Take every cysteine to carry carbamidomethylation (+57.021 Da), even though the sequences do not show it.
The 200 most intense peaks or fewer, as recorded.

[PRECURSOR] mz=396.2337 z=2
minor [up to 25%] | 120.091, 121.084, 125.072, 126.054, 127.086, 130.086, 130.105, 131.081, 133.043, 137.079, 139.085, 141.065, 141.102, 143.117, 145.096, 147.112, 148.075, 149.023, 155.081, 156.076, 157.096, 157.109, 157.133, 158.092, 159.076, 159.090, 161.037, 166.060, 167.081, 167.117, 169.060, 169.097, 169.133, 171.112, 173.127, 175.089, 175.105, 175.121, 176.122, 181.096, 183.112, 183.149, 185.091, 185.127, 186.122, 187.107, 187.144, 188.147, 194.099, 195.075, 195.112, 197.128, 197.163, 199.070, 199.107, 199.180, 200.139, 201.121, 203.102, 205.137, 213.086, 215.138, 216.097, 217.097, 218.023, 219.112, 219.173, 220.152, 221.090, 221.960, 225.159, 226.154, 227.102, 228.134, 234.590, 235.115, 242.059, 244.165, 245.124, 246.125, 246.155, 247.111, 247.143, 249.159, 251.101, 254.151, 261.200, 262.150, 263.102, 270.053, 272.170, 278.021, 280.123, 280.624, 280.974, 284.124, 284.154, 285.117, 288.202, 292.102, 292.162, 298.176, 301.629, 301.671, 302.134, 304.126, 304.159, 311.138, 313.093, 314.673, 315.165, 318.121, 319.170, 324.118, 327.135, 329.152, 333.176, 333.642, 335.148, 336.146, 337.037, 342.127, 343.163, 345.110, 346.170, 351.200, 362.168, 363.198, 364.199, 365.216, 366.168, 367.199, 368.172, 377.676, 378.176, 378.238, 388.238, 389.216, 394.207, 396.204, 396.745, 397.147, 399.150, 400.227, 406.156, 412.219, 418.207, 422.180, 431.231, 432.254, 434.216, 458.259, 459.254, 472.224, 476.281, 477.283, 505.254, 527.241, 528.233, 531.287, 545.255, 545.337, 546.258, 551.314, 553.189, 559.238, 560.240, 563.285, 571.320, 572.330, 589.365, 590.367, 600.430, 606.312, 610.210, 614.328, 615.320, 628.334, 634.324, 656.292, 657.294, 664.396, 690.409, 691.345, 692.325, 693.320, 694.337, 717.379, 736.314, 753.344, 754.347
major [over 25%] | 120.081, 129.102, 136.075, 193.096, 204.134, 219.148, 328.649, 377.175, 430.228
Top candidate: TTILTSR (confidence 90%)
Mass error: -2.5 ppm
Cleavages seen: 6 of 6
Observed mass: 790.453 Da
Specificity: one end was not made by the enzyme
Residues the ladder does not order: none
Fragment assignments: 157.109 -> y1-18, 158.092 -> y1-17, 175.105 -> a2, 175.121 -> y1, 176.122 -> y1+i, 185.091 -> b2-18, 203.102 -> b2, 245.124 -> y2-17, 262.150 -> y2, 298.176 -> b3-18, 346.170 -> y3-17, 363.198 -> y3, 364.199 -> y3+i, 459.254 -> y4-17, 476.281 -> y4, 477.283 -> y4+i, 572.330 -> y5-17, 589.365 -> y5, 590.367 -> y5+i, 690.409 -> y6

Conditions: Sample origin: Mus musculus. The sample: material: prostate tissue small extracellular vesicles; extract: ultracentrifugation with iodixanol density cushion. The digesting enzyme was trypsin. MS/MS on Q Exactive HF, fragmentation by HCD.